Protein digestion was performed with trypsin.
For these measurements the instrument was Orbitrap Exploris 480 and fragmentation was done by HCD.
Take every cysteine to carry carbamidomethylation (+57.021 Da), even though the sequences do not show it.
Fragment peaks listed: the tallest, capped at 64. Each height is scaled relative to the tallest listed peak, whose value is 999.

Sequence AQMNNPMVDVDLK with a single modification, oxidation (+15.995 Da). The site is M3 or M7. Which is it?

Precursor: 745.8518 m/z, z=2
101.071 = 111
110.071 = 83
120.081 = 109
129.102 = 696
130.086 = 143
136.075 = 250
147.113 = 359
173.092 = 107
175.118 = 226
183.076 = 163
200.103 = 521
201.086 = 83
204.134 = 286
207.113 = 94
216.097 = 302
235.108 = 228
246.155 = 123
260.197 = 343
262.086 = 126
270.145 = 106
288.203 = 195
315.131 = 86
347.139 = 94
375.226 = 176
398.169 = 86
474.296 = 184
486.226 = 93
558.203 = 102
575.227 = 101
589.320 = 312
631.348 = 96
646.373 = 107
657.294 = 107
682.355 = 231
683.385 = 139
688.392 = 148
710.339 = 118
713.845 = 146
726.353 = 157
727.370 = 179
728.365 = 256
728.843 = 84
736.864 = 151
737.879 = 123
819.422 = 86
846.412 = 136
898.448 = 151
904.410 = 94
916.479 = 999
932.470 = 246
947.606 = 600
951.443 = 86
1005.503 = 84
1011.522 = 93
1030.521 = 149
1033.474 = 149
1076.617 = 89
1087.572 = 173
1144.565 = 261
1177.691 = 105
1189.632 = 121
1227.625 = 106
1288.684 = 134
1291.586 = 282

The site is M3, and the peptide is written AQM[+15.9949]NNPMVDVDLK. Modification at M3 explains y8 at 916.479, y9 at 1030.521 and y10 at 1144.565; modification at M7 does not.

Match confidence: firm
Fragment matches: 916.479 = y8; 129.102 = y1-H2O; 200.103 = b2; 147.113 = y1; 260.197 = y2; 589.320 = y5; 1291.586 = y11; 1144.565 = y10; 474.296 = y4; 375.226 = y3; 183.076 = b2-NH3; 1030.521 = y9; 688.392 = y6; 130.086 = y1-NH3; 710.339 = y12²⁺; 101.071 = imm(Q); 657.294 = int. PMVDVD; 558.203 = b5-NH3; 575.227 = b5; 347.139 = b3; 819.422 = y7
Apparently also in the isolation window: AENTEPLHIALVGK [z=2] - 201.086 = b2; 204.134 = y2; 315.131 = b3; 947.606 = y9; 1005.503 = b9; 1177.691 = y11; 1288.684 = b12